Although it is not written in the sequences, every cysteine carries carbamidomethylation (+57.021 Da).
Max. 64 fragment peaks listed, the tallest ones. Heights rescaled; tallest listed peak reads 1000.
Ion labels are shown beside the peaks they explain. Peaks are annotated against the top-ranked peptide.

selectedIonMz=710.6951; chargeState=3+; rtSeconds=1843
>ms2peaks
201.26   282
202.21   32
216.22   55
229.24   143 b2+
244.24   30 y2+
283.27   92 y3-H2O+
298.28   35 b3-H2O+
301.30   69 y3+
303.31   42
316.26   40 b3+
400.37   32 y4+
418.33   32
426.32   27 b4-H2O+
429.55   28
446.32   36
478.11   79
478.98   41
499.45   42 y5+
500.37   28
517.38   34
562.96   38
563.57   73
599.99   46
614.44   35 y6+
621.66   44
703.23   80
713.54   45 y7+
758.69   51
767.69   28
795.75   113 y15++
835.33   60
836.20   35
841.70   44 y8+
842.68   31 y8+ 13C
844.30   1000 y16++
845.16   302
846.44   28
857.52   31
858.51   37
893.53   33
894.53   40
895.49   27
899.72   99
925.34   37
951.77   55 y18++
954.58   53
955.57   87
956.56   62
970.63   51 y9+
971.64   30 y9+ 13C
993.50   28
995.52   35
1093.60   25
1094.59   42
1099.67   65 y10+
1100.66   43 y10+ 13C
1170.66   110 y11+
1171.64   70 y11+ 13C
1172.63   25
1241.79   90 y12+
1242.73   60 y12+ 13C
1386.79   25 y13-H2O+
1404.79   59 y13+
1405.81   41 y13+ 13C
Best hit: DLSQPGQYAAEEKVDVVGPK
Match probability: 0.99
Other contenders: nothing close
Modified residues: none
Formula: C93H148N24O33
Monoisotopic mass: 2129.0641 Da
Precursor mass error: -0.3 ppm

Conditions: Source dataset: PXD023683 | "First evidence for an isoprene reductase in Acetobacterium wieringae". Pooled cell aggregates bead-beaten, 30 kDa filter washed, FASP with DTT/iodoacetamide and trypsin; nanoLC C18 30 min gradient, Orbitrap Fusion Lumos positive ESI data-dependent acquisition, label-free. Conditions of this sample: organism: enrichment culture (Acetobacterium wieringae and Comamonas sp.); material: cells; medium: H2/bicarbonate minimal medium; treatment: isoprene; time: 10 days. Protein cleavage by trypsin. The fragmentation method was HCD, and the measurements were made on Orbitrap Fusion Lumos. The fragment scans are low resolution (about ±0.5 m/z).